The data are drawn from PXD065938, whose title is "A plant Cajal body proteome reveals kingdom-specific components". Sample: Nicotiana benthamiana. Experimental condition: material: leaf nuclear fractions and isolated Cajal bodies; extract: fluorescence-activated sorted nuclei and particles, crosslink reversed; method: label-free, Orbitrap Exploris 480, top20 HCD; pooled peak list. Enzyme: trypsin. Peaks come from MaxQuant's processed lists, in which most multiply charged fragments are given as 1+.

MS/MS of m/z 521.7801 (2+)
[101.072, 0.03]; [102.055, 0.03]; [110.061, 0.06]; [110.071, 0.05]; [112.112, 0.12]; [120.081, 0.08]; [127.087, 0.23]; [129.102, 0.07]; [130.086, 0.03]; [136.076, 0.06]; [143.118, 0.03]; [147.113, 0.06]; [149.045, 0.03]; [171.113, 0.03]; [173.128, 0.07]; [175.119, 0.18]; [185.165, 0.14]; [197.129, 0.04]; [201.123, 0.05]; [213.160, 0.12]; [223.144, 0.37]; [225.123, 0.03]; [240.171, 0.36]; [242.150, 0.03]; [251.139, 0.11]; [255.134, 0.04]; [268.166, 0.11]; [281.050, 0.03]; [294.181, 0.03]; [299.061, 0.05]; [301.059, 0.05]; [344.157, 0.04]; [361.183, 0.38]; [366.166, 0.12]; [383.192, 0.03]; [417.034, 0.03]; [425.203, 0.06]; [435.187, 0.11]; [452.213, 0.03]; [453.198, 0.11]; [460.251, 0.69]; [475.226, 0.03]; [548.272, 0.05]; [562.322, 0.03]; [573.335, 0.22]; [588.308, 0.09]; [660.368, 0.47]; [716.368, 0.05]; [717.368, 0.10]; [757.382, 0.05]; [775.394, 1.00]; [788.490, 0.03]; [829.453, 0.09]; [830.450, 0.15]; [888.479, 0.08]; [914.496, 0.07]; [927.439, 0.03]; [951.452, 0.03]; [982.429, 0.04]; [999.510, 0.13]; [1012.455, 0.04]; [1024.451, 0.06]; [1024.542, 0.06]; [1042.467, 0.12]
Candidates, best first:
1. [+26.0157]-QLDSIVGER: leaning
Precursor neutral mass: 1041.546 Da
Ion assignments:
  775.394 y7
  460.251 y4
  660.368 y6
  361.183 y3
  240.171 a2
  127.087 a1
  573.335 y5
  175.119 y1
  185.165 int(IV-CO)
  366.166 b3-NH3
  213.160 int(IV)
  268.166 b2
  251.139 b2-NH3
  453.198 b4-NH3
  888.479 y8
  173.128 int(SI-CO)
  201.123 int(SI)
  757.382 y7-H2O
  344.157 y3-NH3
  101.072 immonium Q
  102.055 immonium E
  383.192 b3
  452.213 b4-H2O